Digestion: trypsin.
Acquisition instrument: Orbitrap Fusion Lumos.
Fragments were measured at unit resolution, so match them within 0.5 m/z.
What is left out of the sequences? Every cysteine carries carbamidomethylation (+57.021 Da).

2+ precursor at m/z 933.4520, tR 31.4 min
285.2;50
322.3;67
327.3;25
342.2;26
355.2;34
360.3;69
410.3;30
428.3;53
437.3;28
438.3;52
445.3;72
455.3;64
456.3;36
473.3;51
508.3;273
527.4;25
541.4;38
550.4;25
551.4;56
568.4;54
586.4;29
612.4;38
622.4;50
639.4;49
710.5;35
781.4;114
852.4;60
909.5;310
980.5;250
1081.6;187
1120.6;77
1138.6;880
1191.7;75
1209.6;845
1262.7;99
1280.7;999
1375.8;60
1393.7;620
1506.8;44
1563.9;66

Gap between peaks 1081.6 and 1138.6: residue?
Between the peaks lies a gap of 57.0, matching glycine (G), for which the residue mass is 57.0.

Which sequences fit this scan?
  TSNGLLAAGTAGAGTDGEFR (99%)

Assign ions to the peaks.
285.2: b3-H2O+; 322.3: y2+; 342.2: b4-H2O+; 360.3: b4+; 445.3: a5+; 455.3: b5-H2O+; 473.3: b5+; 508.3: y4+; 541.4: y11++; 568.4: b6-H2O+; 586.4: b6+; 639.4: b7-H2O+; 710.5: b8-H2O+; 781.4: y7+; 852.4: y8+; 909.5: y9+; 980.5: y10+; 1081.6: y11+; 1120.6: y12-H2O+; 1138.6: y12+; 1191.7: y13-H2O+; 1209.6: y13+; 1262.7: y14-H2O+; 1280.7: y14+; 1375.8: y15-H2O+; 1393.7: y15+; 1506.8: y16+; 1563.9: y17+

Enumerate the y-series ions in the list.
y2, y4, y7, y8, y9, y10, y11, y12, y13, y14, y15, y16 and y17.